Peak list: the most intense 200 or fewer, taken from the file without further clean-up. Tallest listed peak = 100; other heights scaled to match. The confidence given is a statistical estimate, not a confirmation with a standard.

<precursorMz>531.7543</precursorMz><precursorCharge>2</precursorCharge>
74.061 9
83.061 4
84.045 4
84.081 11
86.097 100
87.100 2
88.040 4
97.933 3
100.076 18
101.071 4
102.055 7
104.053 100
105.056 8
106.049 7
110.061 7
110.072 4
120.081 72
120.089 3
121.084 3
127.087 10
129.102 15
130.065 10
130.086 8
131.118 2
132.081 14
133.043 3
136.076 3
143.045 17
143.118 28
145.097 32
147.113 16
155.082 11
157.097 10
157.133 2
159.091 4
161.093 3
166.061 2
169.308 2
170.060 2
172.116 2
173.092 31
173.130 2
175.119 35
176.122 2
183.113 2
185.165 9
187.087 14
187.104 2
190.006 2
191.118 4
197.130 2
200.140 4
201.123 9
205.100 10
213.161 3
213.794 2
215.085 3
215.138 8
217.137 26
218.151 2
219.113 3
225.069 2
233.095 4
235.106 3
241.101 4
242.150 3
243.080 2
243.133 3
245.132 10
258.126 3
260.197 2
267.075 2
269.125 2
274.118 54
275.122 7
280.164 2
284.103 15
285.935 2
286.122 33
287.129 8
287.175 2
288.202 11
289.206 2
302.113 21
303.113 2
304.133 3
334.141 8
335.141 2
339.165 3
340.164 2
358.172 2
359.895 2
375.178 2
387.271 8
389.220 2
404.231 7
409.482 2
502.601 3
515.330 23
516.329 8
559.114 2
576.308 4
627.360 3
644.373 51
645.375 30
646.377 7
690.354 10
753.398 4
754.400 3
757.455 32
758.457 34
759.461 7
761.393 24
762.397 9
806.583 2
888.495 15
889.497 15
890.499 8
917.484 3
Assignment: DWANTAWAK
P(correct): 99%
Precursor mass error: +0.9 ppm | Bond coverage: 6 of 8 | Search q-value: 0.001 | Source protein: Tetraspanin (NEMVEDRAFT_v1g233307, A7SK24) | Species: Nematostella vectensis | Measured neutral mass: 1061.494 Da
Identified fragments: y1 (147.11); y2 (218.15); y3 (404.23); y5 (576.31); y6 (690.35); y7 (761.39); b2 (302.11); y1-H2O (129.10); y1-NH3 (130.09); y2-H2O (200.14); y2-NH3 (201.12); b2-H2O (284.10); a1 (88.04); a2 (274.12); T immonium (74.06); K-NH3 immonium (84.08); W immonium (159.09); a2 13C (275.12); b2 13C (303.11); y7 13C (762.40)

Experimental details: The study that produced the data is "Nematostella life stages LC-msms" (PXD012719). The sample was obtained from Nematostella vectensis. For digestion, trypsin was used. The spectra come from Q Exactive, and fragmentation was by HCD.